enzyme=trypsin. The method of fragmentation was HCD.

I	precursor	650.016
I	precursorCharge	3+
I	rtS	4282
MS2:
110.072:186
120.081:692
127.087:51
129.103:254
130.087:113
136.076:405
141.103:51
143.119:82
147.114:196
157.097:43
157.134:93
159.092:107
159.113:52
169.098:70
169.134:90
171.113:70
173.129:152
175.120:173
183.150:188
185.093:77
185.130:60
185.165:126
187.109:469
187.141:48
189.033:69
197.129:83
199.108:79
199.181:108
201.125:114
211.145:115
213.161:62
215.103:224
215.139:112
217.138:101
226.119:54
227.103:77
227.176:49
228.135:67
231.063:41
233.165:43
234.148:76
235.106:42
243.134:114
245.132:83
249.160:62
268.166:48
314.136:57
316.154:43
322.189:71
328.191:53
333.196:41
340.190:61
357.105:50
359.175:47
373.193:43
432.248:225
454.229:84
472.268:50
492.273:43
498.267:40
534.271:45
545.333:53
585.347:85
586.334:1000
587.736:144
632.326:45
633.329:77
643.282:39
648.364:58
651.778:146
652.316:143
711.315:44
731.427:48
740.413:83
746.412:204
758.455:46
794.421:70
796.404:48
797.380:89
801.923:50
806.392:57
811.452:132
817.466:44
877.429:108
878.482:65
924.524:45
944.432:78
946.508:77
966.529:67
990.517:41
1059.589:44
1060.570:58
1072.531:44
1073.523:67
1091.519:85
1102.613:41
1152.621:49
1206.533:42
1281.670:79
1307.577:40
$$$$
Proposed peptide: no confident match